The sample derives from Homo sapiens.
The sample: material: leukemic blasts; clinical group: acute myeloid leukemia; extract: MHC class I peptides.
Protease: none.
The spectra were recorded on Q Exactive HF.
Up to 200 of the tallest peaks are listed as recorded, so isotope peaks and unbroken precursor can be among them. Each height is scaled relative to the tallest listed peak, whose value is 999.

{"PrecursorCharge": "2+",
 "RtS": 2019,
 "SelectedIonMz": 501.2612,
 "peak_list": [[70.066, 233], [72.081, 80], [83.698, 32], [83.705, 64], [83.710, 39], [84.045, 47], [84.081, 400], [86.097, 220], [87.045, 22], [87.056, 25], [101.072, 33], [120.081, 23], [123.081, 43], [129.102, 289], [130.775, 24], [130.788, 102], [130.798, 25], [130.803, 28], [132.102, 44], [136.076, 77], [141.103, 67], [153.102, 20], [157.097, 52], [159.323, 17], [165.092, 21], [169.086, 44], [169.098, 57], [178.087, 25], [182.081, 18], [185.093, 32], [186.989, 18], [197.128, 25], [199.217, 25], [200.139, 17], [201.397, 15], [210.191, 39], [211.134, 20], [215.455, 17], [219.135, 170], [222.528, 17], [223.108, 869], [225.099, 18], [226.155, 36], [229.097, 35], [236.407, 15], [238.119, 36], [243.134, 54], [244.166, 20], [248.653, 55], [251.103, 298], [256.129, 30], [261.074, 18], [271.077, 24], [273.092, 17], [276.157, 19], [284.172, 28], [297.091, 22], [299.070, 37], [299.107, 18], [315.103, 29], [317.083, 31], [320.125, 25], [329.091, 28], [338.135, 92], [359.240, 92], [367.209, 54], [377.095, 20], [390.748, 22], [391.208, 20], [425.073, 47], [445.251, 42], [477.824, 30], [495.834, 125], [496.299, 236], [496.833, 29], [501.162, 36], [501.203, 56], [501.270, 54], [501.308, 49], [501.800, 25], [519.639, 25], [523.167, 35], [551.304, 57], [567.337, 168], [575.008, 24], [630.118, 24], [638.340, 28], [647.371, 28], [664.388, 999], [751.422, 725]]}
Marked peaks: 132.10 y1 +L, 359.24 y3 +AR, 496.30 y4 +H, 248.65 y4++, 567.34 y5 +A, 284.17 y5++, 664.39 y6 +P, 751.42 y7 +S, 251.10 b2 +SY, 338.14 b3 +S, 367.21 y7-H2O++, 320.13 b3-H2O, 223.11 a2, 141.10 int. PA-CO, 157.10 int. SP-CO, 169.10 int. PA, 185.09 int. SP, 238.12 int. SPA-H2O, 256.13 int. SPA, 70.07 immonium P, 86.10 immonium L/I, 136.08 immonium Y
Hits:
#1 SYSPAHARL, very high, 99%
Formula: C44H68N14O13 | Calculated mass: 1000.5090 Da | Explained intensity: 60% | Bond coverage: 6 of 8 | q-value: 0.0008 | From protein: Endothelial transcription factor GATA-2 (GATA2, P23769)